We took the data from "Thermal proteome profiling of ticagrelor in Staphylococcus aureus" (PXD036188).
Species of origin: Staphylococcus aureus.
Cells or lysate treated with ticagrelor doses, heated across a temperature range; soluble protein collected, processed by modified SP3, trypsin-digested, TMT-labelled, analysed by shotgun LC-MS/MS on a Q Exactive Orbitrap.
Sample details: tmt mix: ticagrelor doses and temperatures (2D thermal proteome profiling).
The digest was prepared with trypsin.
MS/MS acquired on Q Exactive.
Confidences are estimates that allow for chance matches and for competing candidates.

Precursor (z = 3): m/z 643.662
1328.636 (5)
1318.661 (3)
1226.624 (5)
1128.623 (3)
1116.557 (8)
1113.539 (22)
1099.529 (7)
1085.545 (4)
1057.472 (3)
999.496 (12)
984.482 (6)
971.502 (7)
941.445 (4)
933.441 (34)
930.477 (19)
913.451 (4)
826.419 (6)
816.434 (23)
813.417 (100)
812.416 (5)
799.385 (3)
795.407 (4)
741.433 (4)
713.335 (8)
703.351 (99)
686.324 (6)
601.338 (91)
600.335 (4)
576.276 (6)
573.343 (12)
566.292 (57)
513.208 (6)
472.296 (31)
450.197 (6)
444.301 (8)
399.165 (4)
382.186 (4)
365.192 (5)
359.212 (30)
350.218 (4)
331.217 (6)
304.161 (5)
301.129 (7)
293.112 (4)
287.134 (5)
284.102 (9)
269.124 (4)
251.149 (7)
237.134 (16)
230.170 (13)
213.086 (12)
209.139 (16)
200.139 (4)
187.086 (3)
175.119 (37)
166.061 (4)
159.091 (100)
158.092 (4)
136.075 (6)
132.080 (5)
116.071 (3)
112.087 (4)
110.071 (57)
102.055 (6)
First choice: [TMT6plex]-EIEPDWNIHVYER
Conf.: almost certain, 99%
Lower-ranked matches: none close
Molecular formula: C85[13C]4H130N21[15N]O26 | Calculated mass: 1927.9631 Da | Explained intensity: 88% | Taxon: Staphylococcus aureus | Precursor neutral mass: 1927.964 Da
Annotation:
1328.636 (5) y10
1318.661 (3) ?
1226.624 (5) b8
1128.623 (3) ?
1116.557 (8) y8
1113.539 (22) b7
1099.529 (7) y8-NH3
1085.545 (4) a7
1057.472 (3) ?
999.496 (12) b6
984.482 (6) ?
971.502 (7) a6
941.445 (4) ?
933.441 (34) ?
930.477 (19) y7
913.451 (4) y7-NH3
826.419 (6) ?
816.434 (23) y6
813.417 (100) b5
812.416 (5) ?
799.385 (3) ?
795.407 (4) b5-H2O
741.433 (4) ?
713.335 (8) ?
703.351 (99) y5
686.324 (6) y5-NH3
601.338 (91) b3
600.335 (4) ?
576.276 (6) ?
573.343 (12) a3
566.292 (57) y4
513.208 (6) internal PDWN
472.296 (31) b2
450.197 (6) y3-NH3
444.301 (8) a2
399.165 (4) internal PDW
382.186 (4) ?
365.192 (5) internal NIH
359.212 (30) b1
350.218 (4) internal IHV
331.217 (6) a1
304.161 (5) y2
301.129 (7) internal WN
293.112 (4) internal YE
287.134 (5) y2-NH3
284.102 (9) ?
269.124 (4) ?
251.149 (7) internal IH
237.134 (16) internal HV
230.170 (13) tag ion
213.086 (12) internal PD
209.139 (16) internal HV-CO
200.139 (4) ?
187.086 (3) ?
175.119 (37) y1
166.061 (4) ?
159.091 (100) W immonium
158.092 (4) y1-NH3
136.075 (6) Y immonium
132.080 (5) ?
116.071 (3) ?
112.087 (4) R-NH3 immonium
110.071 (57) H immonium
102.055 (6) E immonium